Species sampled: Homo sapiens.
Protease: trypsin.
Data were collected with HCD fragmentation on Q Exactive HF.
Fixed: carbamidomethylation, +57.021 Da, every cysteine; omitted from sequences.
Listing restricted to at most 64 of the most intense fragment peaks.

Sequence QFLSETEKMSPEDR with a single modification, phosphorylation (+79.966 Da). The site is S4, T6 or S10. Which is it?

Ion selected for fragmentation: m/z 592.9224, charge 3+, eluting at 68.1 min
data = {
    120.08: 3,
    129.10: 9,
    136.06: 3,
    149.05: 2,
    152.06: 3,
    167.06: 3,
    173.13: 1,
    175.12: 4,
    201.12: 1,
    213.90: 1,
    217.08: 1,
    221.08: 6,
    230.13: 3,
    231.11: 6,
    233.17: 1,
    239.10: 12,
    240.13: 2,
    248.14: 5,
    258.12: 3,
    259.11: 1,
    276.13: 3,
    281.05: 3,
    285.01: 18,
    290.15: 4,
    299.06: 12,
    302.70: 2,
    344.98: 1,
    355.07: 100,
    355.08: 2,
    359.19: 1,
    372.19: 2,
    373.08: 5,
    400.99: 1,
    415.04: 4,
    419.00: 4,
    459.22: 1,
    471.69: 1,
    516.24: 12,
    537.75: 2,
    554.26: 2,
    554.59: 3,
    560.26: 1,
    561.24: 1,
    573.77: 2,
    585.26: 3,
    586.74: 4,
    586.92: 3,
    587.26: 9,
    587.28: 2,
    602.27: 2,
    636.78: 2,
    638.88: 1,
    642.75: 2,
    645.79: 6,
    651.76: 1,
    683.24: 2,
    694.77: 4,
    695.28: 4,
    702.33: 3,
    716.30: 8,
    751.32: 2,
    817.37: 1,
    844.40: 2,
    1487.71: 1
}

For y(7) 2+ at 471.69 and y(5) at 683.24, S10 gives a match and placement on T6 gives none. y(7) 2+ at 471.69, y(9) 2+ at 586.74 and y(5) at 683.24 will fit S10 but will not fit S4. The position is S10, as in QFLSETEKMS[Phospho]PEDR.

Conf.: high, 99%
Labelled peaks: 120.08 immonium F, 175.12 y(1), 248.14 a(2), 258.12 b(2)-H2O, 259.11 b(2)-NH3, 276.13 b(2), 290.15 y(2), 359.19 TEK internal, 372.19 b(3)-NH3, 459.22 b(4)-NH3, 471.69 y(7) 2+, 516.24 y(4), 537.75 y(9)-H3PO4 2+, 560.26 prec-H3PO4 3+, 585.26 y(5)-H3PO4, 586.74 y(9) 2+, 586.92 prec-H2O 3+, 587.28 b(5)-H2O, 602.27 y(10)-H3PO4 2+, 645.79 y(11)-H3PO4 2+, 683.24 y(5), 694.77 y(11) 2+, 695.28 y(11) 2+ M+1, 702.33 y(12)-H3PO4 2+, 716.30 y(6)-H3PO4, 751.32 y(12) 2+, 817.37 b(7)-H2O, 844.40 y(7)-H3PO4